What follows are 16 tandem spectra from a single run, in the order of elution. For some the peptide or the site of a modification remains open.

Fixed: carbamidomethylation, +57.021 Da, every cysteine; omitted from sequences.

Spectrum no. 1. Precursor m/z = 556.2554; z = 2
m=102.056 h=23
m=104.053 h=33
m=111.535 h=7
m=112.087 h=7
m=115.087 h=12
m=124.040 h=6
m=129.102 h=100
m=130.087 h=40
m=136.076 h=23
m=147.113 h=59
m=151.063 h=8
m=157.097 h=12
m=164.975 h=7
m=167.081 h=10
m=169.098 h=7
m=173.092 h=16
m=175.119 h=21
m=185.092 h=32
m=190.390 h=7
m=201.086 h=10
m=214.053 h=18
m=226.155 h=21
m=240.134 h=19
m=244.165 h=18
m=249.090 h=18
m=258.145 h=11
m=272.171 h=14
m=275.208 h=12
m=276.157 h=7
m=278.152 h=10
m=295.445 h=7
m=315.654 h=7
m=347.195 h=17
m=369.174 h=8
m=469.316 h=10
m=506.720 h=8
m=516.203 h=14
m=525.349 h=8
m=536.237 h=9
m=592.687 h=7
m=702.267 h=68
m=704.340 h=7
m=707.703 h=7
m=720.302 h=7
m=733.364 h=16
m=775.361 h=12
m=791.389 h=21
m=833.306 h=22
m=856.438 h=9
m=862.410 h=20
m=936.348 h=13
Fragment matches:
ion	m/z
immonium E	102.056
immonium M	104.053
y1-H2O	129.102
y1-NH3	130.087
y1	147.113
b2-CH4SO	185.092
b2	249.090
y2-H2O	258.145
y2	276.157
y3	347.195
y7	733.364
y8	862.410
Putative peptide: TM(ox)ESGLEAEK selected as M+1, 99%
From protein: Ras association domain-containing protein 8 (RASSF8, Q8NHQ8)
Protein's organism: Homo sapiens

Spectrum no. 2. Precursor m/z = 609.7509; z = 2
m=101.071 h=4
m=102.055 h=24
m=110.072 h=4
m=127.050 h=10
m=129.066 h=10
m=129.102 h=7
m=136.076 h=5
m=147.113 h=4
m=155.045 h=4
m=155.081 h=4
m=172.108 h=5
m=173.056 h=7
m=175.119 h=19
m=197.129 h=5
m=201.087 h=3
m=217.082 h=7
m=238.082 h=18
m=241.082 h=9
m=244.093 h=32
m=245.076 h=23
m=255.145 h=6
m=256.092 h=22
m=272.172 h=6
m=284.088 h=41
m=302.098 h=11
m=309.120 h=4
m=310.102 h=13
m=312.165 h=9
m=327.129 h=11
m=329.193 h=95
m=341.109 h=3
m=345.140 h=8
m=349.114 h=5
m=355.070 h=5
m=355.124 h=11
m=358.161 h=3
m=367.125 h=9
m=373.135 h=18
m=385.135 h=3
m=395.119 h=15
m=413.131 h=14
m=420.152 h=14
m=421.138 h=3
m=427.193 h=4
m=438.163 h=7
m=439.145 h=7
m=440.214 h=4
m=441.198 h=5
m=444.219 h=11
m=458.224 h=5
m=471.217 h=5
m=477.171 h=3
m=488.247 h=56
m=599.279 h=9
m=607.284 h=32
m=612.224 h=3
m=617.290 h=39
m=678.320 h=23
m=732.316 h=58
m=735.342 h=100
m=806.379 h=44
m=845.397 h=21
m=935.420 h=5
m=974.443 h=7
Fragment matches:
ion	m/z
int(AG-CO)	101.071
immonium E	102.055
int(AG)	129.066
immonium Y	136.076
b2-H2O	155.045
int(GP)	155.081
b2	173.056
y1	175.119
int(EA)	201.087
int(E(-h2o)E)	241.082
y2-NH3	255.145
a3	256.092
y2	272.172
b3	284.088
y3-NH3	312.165
y3	329.193
a4	385.135
b4-H2O	395.119
b4	413.131
y4-NH3	427.193
y4	444.219
y5	607.284
b7	612.224
y6	678.320
y7	735.342
y8	806.379
y9	935.420
Putative peptide: DGE(-h2o)EAGAYDGPR, 55%; else D(-h2o)GEEAGAYDGPR, 30%
From protein: Protein disulfide-isomerase A3 (PDIA3, P30101)
Protein's organism: Homo sapiens

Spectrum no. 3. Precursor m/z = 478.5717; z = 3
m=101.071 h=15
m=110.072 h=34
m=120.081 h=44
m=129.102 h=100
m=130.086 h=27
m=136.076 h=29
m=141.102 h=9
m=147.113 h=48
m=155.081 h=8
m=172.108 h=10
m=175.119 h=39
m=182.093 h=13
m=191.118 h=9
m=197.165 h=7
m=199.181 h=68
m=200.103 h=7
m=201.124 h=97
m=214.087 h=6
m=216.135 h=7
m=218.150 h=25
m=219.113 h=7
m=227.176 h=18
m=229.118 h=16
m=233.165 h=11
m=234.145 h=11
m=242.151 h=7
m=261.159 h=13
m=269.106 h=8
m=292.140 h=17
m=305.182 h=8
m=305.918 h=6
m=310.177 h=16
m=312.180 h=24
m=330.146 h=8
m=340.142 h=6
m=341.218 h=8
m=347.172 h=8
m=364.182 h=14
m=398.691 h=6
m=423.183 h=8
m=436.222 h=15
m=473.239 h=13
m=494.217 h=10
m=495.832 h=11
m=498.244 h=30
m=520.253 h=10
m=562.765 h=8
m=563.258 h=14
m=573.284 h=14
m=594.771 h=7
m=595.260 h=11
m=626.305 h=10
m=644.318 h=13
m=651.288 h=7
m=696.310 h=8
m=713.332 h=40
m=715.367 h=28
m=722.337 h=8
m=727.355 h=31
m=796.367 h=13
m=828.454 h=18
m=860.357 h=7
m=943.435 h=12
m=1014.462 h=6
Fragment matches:
ion	m/z
immonium Q	101.071
immonium H	110.072
immonium F	120.081
y1	175.119
a2	199.181
b2	227.176
y2	312.180
int(QAF)	347.172
y4	498.244
y10-H2O++	594.771
y10-NH3++	595.260
y5	626.305
y6-NH3	696.310
y6	713.332
y7-CH4SO	796.367
y7	860.357
y8-CH4SO	943.435
Putative peptide: IIQAFM(ox)SQGEHR selected as M+1, 99%
From protein: Protein ELYS (AHCTF1, Q8WYP5)
Protein's organism: Homo sapiens

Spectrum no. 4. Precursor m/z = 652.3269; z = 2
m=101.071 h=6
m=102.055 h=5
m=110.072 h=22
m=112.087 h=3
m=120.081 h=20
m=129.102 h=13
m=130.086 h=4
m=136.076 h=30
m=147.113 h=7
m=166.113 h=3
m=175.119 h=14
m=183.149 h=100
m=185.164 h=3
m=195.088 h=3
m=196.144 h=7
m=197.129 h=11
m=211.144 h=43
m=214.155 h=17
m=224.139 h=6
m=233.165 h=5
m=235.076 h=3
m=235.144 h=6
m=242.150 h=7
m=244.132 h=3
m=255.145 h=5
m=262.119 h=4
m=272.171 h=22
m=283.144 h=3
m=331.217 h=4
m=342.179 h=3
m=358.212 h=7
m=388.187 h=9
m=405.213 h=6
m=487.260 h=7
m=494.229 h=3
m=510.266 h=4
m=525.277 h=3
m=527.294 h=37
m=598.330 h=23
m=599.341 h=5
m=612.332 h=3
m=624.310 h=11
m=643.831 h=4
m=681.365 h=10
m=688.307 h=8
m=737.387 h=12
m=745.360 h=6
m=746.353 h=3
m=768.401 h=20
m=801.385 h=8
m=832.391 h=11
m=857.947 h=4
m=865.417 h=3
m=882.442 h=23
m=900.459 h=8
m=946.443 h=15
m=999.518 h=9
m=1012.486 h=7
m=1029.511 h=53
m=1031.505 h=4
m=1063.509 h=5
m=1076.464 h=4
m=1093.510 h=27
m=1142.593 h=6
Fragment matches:
ion	m/z
immonium R-NH3	112.087
immonium F	120.081
y1	175.119
a2	183.149
b2	211.144
int(SM(ox))	235.076
y2-NH3	255.145
int(FN)	262.119
y2	272.171
y3-NH3	342.179
b3	358.212
y5-NH3	510.266
y5	527.294
y6	598.330
y7-CH4SO	681.365
b6-H2O	688.307
y7	745.360
y8-CH4SO	768.401
y8	832.391
y9-CH4SO	882.442
y9	946.443
y10-CH4SO	1029.511
y10	1093.510
y11-CH4SO	1142.593
Putative peptide: PIFNSM(ox)APASPR, 99%
Error: +0.1 ppm
From protein: Coronin-2A (CORO2A, Q92828)
Protein's organism: Homo sapiens

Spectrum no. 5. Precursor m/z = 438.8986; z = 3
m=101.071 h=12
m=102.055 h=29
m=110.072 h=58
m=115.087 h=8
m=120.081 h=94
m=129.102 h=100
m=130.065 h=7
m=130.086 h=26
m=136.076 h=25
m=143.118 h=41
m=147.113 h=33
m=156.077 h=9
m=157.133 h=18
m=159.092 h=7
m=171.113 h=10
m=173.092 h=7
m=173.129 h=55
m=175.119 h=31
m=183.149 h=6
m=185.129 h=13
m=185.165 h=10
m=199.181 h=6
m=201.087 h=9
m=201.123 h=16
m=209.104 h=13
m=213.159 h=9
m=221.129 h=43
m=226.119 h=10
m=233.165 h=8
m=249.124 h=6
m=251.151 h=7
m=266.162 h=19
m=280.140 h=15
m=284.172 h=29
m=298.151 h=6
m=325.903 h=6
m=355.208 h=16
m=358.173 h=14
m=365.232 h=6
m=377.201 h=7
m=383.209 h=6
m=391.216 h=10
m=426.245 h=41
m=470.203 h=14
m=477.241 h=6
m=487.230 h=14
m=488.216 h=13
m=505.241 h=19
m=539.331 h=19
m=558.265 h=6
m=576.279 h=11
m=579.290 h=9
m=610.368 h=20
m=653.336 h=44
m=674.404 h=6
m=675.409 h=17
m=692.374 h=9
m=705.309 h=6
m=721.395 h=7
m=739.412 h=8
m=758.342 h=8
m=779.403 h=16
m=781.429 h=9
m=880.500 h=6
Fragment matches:
ion	m/z
immonium E	102.055
immonium H	110.072
immonium F	120.081
a1	129.102
y1-NH3	130.086
y1	147.113
int(AL-CO)	157.133
int(AE-CO)	173.092
int(AL)	185.129
int(AE)	201.087
int(AH)	209.104
b2-H2O	226.119
y2-H2O	266.162
int(AAH)	280.140
y2	284.172
y3	355.208
b3	358.173
y4	426.245
b4-H2O	487.230
b4-NH3	488.216
b4	505.241
y5	539.331
b5-H2O	558.265
b5	576.279
y6	610.368
y7-H2O	721.395
y7	739.412
b7-H2O	758.342
Putative peptide: (fo)-KSNFAEALAAHK, 80%; else KS(fo)NFAEALAAHK, 10%; else none of these, 10%
From protein: Protein disulfide-isomerase (P4HB, P07237)
Protein's organism: Homo sapiens

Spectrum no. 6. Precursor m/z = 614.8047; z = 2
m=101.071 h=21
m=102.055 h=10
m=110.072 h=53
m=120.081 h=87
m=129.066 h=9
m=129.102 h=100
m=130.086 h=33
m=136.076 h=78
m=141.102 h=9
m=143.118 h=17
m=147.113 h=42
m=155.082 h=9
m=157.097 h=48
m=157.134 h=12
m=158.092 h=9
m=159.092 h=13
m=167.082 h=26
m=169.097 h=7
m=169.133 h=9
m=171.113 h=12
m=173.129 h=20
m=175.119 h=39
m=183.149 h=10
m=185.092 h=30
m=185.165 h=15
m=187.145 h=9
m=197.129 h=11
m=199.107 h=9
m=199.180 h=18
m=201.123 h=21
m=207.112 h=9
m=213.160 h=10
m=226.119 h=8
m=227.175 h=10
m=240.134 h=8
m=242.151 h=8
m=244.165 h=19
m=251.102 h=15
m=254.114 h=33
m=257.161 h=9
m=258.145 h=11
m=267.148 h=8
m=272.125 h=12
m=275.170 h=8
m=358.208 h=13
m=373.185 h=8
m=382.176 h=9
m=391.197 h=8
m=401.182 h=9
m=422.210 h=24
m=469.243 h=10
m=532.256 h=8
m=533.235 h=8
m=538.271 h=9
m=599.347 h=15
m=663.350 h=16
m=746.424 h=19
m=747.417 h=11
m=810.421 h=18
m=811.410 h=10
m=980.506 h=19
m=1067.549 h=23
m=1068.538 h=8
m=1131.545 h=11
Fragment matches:
ion	m/z
immonium Q	101.071
immonium F	120.081
y1-H2O	129.102
y1-NH3	130.086
y1	147.113
a2	157.097
b2-H2O	167.082
b2	185.092
b3-H2O	254.114
y2-H2O	257.161
y2-NH3	258.145
b3	272.125
y2	275.170
y3-CH4SO	358.208
int(SFF)	382.176
b4-H2O	401.182
y3	422.210
y4-H2O	532.256
y4-NH3	533.235
y5-CH4SO	599.347
y5	663.350
y6-CH4SO	746.424
y6	810.421
y9-CH4SO	1067.549
y9	1131.545
Putative peptide: PSSFFLQM(ox)QK, 99%
Error: -0.8 ppm
From protein: Cordon-bleu protein-like 1 (COBLL1, Q53SF7)
Protein's organism: Homo sapiens

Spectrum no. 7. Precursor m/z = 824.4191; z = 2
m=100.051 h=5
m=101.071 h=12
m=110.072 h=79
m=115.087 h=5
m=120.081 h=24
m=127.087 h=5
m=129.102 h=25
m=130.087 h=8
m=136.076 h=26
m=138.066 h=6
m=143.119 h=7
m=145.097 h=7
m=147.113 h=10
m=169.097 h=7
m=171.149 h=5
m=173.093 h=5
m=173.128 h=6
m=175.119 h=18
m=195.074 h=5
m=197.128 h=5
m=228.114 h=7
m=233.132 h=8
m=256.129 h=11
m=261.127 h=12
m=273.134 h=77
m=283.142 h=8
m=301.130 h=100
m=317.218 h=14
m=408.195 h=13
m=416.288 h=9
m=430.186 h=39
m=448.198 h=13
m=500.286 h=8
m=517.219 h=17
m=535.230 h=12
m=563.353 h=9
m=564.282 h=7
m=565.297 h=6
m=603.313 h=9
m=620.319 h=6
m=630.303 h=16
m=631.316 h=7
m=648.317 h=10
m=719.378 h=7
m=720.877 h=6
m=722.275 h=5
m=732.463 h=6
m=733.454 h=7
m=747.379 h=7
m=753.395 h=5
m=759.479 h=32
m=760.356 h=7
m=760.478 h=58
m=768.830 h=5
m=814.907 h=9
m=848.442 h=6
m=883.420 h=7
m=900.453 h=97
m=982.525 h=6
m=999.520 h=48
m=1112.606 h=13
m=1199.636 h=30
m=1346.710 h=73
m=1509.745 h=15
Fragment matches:
ion	m/z
immonium H	110.072
immonium F	120.081
immonium Y	136.076
y1	175.119
int(VP)	197.128
a2	273.134
b2	301.130
b3-H2O	430.186
b3	448.198
b4-H2O	517.219
b4	535.230
a5	620.319
b5-H2O	630.303
b5	648.317
b6	747.379
precursor-H2O++	814.907
y9-NH3	883.420
y9	900.453
y10	999.520
y11	1112.606
y12	1199.636
y13	1346.710
Putative peptide: HYFSIVPGNVSSSPR selected as M+1, 99%
From protein: Integrator complex subunit 7 (INTS7, Q9NVH2)
Protein's organism: Homo sapiens

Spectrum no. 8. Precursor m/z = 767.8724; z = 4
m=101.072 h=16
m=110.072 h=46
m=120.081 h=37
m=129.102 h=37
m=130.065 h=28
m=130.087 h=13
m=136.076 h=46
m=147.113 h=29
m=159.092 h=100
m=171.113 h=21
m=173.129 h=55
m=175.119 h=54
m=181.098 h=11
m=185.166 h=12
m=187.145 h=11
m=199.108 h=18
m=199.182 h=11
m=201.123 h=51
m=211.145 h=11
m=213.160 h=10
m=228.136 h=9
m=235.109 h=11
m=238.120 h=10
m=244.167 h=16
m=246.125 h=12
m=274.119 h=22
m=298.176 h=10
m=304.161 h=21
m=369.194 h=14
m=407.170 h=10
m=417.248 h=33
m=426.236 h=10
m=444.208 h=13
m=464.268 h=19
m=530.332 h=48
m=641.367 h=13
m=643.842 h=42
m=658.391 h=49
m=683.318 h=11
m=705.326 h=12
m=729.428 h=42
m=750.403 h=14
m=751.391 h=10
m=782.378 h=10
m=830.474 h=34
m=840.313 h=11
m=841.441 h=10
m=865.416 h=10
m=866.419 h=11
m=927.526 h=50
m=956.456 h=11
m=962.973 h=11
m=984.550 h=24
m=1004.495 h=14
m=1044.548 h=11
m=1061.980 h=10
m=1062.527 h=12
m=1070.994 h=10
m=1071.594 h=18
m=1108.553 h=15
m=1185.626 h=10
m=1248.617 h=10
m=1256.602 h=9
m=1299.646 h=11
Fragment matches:
ion	m/z
immonium Q	101.072
immonium H	110.072
immonium Y	136.076
immonium W	159.092
int(PT-CO)	171.113
a2	173.129
y1	175.119
int(PT-H2O)	181.098
int(LV-CO)	185.166
int(PT)	199.108
b2	201.123
int(LV)	213.160
int(SW-CO)	246.125
int(SW)	274.119
y2	304.161
b3-H2O	369.194
int(PDGH)	407.170
y3	417.248
y8++	464.268
y4	530.332
y5-NH3	641.367
y5	658.391
int(PDGHYL)	683.318
y6	729.428
y7	830.474
y24+++	865.416
y8	927.526
y9	984.550
y19-NH3++	1004.495
b20-H2O++	1061.980
b20++	1070.994
y10	1071.594
y11	1185.626
Putative peptide: LSWSPDGHYLVSAHAM(ox)NNSGPTAQIIER selected as M+1, 95%
From protein: Protein HIRA (HIRA, P54198)
Protein's organism: Homo sapiens

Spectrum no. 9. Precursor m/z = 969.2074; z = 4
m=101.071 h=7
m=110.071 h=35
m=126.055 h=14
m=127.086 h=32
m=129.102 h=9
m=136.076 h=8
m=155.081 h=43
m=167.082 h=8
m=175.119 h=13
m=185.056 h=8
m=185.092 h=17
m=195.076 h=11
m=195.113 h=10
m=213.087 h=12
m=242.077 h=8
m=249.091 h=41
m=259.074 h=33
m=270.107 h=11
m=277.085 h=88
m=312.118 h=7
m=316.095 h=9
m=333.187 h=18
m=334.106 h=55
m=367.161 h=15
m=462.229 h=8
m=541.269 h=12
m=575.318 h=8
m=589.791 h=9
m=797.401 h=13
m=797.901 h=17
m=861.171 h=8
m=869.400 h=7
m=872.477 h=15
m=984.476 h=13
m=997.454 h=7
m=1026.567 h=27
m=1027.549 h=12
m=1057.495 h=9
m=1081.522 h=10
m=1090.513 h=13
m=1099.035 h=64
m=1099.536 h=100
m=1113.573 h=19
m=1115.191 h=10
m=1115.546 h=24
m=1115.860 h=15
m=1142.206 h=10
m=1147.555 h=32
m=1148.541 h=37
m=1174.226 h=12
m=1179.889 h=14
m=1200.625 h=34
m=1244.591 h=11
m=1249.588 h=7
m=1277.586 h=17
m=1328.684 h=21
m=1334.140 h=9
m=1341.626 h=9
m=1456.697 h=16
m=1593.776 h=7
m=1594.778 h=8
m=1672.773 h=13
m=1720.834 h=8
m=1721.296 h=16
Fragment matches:
ion	m/z
immonium Q	101.071
immonium H	110.071
int(GP-CO)	127.086
immonium Y	136.076
int(GP)	155.081
int(PS-H2O)	167.082
y1	175.119
int(PS)	185.092
int(PP)	195.113
b2-CH4SO	213.087
a2	249.091
b2-H2O	259.074
b3-CH4SO	270.107
b2	277.085
b3-H2O	316.095
y3	333.187
b3	334.106
b4-CH4SO	367.161
y4	462.229
y5	575.318
y15++	797.401
y15++ M+1	797.901
y8	872.477
y10	1026.567
y21-NH3++	1090.513
y21++	1099.035
y21++ M+1	1099.536
y11	1113.573
y31+++	1115.191
y32+++	1147.555
y33+++	1179.889
y12	1200.625
y24++	1277.586
y13	1328.684
y25++	1334.140
y15	1593.776
y15 M+1	1594.778
y32++	1720.834
Putative peptide: M(ox)EGPPPTYSEVIGHYPGSSFQHQQSSGPPSLLEGTR selected as M+3, 90%
From protein: Protein TMEPAI (PMEPA1, Q969W9)
Protein's organism: Homo sapiens

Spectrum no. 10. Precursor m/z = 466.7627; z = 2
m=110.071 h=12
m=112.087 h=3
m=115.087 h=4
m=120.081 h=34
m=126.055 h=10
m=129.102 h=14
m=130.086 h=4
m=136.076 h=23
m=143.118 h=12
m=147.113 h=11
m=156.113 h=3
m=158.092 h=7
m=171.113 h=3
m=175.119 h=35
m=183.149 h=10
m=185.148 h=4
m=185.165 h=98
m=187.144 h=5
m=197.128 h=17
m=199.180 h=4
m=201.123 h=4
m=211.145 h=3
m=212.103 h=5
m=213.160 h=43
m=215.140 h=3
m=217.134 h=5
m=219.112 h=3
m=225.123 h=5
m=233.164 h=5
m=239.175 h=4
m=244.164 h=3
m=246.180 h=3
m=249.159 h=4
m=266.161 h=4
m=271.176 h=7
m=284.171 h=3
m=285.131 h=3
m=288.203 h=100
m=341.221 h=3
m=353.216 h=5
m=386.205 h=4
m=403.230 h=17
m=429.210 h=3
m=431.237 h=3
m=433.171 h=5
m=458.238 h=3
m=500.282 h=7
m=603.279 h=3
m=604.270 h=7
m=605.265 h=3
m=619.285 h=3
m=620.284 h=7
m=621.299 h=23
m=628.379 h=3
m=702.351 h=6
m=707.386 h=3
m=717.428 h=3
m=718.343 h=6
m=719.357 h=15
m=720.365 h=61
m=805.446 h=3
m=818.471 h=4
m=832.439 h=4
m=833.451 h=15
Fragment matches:
ion	m/z
immonium R-NH3	112.087
y1-NH3	158.092
y1	175.119
a2	185.165
b2	213.160
y2-NH3	271.176
y2	288.203
y3-NH3	386.205
y3	403.230
int(VW(diox)D)	433.171
y4-NH3	604.270
y4	621.299
y5-H2O	702.351
y5	720.365
y6	833.451
Putative peptide: VLVW(diox)DLR, 90%
Error: -2.0 ppm
From protein: Mitotic checkpoint protein BUB3 (BUB3, O43684)
Protein's organism: Homo sapiens

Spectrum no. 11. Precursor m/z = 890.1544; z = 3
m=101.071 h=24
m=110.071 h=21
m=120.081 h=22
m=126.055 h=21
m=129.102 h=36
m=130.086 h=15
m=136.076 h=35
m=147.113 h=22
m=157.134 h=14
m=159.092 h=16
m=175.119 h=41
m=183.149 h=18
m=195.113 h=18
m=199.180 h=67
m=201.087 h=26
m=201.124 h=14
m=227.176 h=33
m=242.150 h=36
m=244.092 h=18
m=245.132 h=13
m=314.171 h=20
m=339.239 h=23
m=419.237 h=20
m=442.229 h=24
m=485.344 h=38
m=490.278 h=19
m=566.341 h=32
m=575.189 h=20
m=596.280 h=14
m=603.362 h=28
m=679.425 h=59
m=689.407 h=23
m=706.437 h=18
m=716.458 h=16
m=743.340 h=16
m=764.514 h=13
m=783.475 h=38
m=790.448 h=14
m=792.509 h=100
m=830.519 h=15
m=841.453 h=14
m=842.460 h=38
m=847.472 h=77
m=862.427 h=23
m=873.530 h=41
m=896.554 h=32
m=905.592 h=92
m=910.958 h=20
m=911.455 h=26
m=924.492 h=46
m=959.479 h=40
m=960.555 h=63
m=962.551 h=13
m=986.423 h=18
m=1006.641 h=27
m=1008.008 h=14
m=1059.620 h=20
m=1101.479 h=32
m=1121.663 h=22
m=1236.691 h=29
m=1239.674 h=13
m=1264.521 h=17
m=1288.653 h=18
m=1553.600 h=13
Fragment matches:
ion	m/z
immonium Q	101.071
y1-H2O	129.102
y1-NH3	130.086
y1	147.113
int(PLK)	339.239
y4	485.344
b5	566.341
b6	679.425
a7	764.514
y8-CH4SO	783.475
y7	790.448
b7	792.509
y8	847.472
y9-CH4SO	896.554
b8	905.592
y9	960.555
b9	1006.641
y10	1059.620
b10	1121.663
b11	1236.691
Putative peptide: RPNVVLLLTDDQDEVLGGM(ox)TPLKK selected as M+1, 98%
From protein: N-acetylglucosamine-6-sulfatase (GNS, P15586)
Protein's organism: Homo sapiens

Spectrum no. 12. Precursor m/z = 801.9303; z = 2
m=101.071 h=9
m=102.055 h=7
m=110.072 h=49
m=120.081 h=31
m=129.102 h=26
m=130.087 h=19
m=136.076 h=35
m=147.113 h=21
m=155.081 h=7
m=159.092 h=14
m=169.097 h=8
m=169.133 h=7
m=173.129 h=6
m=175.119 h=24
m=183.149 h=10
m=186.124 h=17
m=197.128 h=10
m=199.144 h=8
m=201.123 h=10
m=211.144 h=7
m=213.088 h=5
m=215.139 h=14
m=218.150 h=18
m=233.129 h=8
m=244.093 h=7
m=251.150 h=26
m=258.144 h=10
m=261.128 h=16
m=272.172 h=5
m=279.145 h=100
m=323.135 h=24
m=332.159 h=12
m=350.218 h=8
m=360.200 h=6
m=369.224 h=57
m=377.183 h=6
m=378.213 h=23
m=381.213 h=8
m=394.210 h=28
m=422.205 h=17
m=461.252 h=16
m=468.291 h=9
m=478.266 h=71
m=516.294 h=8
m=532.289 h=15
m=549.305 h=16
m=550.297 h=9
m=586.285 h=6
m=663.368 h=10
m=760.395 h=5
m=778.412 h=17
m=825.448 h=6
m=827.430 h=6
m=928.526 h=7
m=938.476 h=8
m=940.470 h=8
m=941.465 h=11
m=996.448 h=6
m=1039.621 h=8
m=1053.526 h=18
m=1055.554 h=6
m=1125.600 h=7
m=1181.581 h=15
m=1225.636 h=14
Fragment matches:
ion	m/z
immonium H	110.072
y1-H2O	129.102
y1-NH3	130.087
immonium Y	136.076
y1	147.113
int(AP)	169.097
y2-NH3	201.123
y2	218.150
a2	251.150
b2	279.145
int(APY)	332.159
a3	350.218
b3-H2O	360.200
b3	378.213
y3	381.213
b4-H2O	461.252
y4	478.266
b5-H2O	532.289
y5	549.305
b5	550.297
b7-H2O	760.395
b7	778.412
y7	825.448
y8	940.470
b8	941.465
b10	1125.600
y11	1225.636
Putative peptide: (fo)-LHVTALDYLAPYAK, 90%
Error: +0.4 ppm
From protein: 60S ribosome subunit biogenesis protein NIP7 homolog (NIP7, Q9Y221)
Protein's organism: Homo sapiens

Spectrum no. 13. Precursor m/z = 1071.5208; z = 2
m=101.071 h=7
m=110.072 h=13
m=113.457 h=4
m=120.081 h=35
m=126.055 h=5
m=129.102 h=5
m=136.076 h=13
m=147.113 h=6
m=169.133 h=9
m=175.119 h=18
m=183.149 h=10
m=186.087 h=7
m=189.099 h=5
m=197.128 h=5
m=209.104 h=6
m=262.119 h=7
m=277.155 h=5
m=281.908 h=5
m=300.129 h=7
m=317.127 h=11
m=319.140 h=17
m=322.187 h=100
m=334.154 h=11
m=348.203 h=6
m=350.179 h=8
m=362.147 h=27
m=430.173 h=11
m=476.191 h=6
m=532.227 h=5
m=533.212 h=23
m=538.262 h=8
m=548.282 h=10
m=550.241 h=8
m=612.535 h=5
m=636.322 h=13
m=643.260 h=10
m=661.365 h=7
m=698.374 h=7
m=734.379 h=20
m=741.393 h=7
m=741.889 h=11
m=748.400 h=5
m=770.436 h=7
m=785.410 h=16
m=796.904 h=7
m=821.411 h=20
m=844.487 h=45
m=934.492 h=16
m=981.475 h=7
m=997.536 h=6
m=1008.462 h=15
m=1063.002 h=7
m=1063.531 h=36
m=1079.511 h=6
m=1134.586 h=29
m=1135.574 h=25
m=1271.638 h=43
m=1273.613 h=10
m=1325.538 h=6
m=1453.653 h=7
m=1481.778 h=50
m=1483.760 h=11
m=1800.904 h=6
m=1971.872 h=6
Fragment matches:
ion	m/z
immonium Q	101.071
immonium H	110.072
immonium F	120.081
int(PV-CO)	169.133
y1	175.119
int(GQ)	186.087
int(PV)	197.128
int(HA)	209.104
int(FN)	262.119
int(NGQ)	300.129
int(FNG)	319.140
y2	322.187
a2	334.154
int(PIH)	348.203
b2	362.147
b3	476.191
b4	533.212
y4	538.262
int(PIHAE)	548.282
y11++	636.322
b5-H2O	643.260
int(PIHAEL)	661.365
y6	734.379
y13++	741.393
y13++ M+1	741.889
y14-NH3++	796.904
y7	821.411
y8	934.492
b8	1008.462
precursor-NH3++	1063.002
y9	1063.531
b9	1079.511
y10	1134.586
y11	1271.638
y13	1481.778
Putative peptide: (fo)-WFNGQPIHAELSPVTDFR, 90%
Error: -2.8 ppm
From protein: Splicing factor U2AF 35 kDa subunit (U2AF1, Q01081)
Protein's organism: Homo sapiens

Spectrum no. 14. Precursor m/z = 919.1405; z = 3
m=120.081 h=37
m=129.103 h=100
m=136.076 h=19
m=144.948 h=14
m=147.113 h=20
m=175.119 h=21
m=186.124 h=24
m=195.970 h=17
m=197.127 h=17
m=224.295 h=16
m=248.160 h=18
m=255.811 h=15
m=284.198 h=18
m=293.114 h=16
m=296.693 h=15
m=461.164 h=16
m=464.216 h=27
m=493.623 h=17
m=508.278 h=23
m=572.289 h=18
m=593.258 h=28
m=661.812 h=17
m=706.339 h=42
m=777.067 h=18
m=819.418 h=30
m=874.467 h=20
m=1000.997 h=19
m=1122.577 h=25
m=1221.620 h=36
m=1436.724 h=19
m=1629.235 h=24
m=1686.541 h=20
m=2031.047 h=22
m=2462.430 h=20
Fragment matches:
ion	m/z
y1-H2O	129.103
immonium Y	136.076
y1	147.113
y2	248.160
b4	464.216
y4	508.278
b5	593.258
b6	706.339
b7	819.418
y15++	874.467
y9	1122.577
y10	1221.620
y18-H2O	2031.047
Putative peptide: DGKYELLTSANEVIVEEIKDLM(ox)TK selected as M+1, 70%; else DGKYELLTSAN(deam)EVIVEEIKDLM(ox)TK, 15%
From protein: General transcription factor IIH subunit 3 (GTF2H3, Q13889)
Protein's organism: Homo sapiens

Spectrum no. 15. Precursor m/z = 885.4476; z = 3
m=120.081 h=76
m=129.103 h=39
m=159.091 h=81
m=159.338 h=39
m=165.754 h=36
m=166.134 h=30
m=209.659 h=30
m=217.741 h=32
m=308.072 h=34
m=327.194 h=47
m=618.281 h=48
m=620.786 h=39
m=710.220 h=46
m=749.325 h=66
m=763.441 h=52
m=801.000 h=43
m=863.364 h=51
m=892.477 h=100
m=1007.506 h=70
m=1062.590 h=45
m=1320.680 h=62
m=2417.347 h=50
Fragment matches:
ion	m/z
immonium F	120.081
immonium W	159.091
b7	749.325
y6	763.441
y7	892.477
y8	1007.506
y11	1320.680
Putative peptide: RGADFDSWGQLVEAIDEYQILAR selected as M+2, 60%; else none of these, 40%

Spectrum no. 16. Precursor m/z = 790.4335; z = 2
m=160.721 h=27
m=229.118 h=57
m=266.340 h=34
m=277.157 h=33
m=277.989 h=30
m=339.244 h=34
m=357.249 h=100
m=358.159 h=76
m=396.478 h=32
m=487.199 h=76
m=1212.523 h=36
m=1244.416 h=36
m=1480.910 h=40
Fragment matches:
ion	m/z
b2	229.118
int(IY)	277.157
y3	357.249
b3	358.159
b4	487.199
Putative peptide: (fo)-SLEEIYLFSLPIK, 40%; else none of these, 60%

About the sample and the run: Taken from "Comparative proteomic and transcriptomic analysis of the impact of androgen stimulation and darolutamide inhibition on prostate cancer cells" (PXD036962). Source organism: Homo sapiens. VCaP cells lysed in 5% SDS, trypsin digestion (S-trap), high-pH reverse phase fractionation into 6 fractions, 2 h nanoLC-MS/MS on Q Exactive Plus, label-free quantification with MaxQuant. Cleaved with trypsin. Setup: Q Exactive Plus, HCD.